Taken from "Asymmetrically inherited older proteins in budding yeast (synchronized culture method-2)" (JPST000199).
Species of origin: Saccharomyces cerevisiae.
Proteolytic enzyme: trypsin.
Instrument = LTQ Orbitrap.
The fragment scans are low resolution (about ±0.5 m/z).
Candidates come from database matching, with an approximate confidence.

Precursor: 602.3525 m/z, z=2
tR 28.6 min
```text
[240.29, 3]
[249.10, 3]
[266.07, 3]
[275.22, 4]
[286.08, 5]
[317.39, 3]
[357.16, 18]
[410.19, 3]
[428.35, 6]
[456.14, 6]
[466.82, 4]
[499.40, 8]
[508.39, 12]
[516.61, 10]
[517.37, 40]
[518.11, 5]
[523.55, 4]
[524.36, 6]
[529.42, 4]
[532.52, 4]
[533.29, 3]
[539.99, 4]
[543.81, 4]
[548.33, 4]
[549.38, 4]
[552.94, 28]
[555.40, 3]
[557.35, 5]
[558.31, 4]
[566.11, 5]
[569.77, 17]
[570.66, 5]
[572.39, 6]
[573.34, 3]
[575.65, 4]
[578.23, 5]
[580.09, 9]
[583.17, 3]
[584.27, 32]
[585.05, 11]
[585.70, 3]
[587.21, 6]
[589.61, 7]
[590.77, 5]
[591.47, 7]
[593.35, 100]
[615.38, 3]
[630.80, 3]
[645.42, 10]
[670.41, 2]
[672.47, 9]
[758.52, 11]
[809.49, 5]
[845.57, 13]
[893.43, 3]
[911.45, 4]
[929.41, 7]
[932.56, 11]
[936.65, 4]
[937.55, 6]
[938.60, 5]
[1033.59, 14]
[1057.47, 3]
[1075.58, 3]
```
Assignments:
| m/z | ion |
|---|---|
| 275.22 | y2 +KK |
| 645.42 | y5 +EQL |
| 758.52 | y6 +L |
| 845.57 | y7 +S |
| 932.56 | y8 +S |
| 466.82 | y8++ |
| 1033.59 | y9 +T |
| 517.37 | y9++ |
| 552.94 | y10++ +A |
| 499.40 | y4-NH3 |
| 508.39 | y9-H2O++ |
| 670.41 | b7-H2O |
| 911.45 | b9-H2O |
| 593.35 | parent-H2O++ |
Interpretation: VATSSLEQLKK
Posterior probability: 0.99
Other candidates: none in contention
Modified residues: none
Theoretical neutral mass: 1202.6871 Da
Error: +2.8 ppm
Protein's organism: Saccharomyces cerevisiae